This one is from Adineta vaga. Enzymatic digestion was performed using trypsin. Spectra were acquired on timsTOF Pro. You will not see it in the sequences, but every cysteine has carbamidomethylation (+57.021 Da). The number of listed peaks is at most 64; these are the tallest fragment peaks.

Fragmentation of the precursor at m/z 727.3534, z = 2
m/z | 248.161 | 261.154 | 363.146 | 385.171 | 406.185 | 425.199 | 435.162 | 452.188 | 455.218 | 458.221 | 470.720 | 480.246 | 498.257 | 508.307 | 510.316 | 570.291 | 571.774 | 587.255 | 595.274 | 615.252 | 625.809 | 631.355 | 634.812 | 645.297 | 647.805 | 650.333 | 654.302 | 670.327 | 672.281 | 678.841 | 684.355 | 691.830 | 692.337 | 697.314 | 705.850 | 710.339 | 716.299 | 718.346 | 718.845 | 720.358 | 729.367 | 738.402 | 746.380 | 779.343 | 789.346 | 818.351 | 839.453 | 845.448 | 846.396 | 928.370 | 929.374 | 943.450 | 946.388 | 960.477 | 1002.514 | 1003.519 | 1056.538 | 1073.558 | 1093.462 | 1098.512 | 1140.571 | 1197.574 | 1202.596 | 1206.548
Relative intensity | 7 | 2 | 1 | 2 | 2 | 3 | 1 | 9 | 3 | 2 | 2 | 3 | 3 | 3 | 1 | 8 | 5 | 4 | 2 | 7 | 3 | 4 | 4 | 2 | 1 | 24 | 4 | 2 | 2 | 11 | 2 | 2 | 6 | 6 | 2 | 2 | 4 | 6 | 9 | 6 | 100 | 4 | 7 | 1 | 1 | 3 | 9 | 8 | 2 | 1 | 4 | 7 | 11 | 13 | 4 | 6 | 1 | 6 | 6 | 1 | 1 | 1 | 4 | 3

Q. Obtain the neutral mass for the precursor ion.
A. It is 1452.692 Da, since (m/z − 1.00728) × 2 gives that value.

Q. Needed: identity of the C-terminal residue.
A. K (lysine).

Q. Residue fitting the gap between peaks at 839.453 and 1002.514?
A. The separation is 163.061, consistent with tyrosine (Y) at residue mass 163.063.

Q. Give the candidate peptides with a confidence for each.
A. ANEHYTTEFITK
Reliability: very high, 99%
Competing matches: n/a

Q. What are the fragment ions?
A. 946.388 -> b8, 718.845 -> p-NH3++, 452.188 -> b4, 839.453 -> y7, 570.291 -> y9++, 615.252 -> b5, 248.161 -> y2, 718.346 -> p-H2O++, 1093.462 -> b9, 1002.514 -> y8, 929.374 -> b8-NH3, 716.299 -> b6, 634.812 -> y10++, 654.302 -> b11++, 587.255 -> a5, 738.402 -> y6, 1206.548 -> b10, 625.809 -> y10-H2O++, 508.307 -> y4, 691.830 -> y11++, 645.297 -> b11-H2O++, 435.162 -> b4-NH3, 928.370 -> b8-H2O

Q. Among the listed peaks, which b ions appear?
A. b4, b5, b6, b8, b9, b10 and b11.

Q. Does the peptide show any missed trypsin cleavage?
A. It has none.

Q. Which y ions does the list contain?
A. y2, y4, y6, y7, y8, y9, y10 and y11.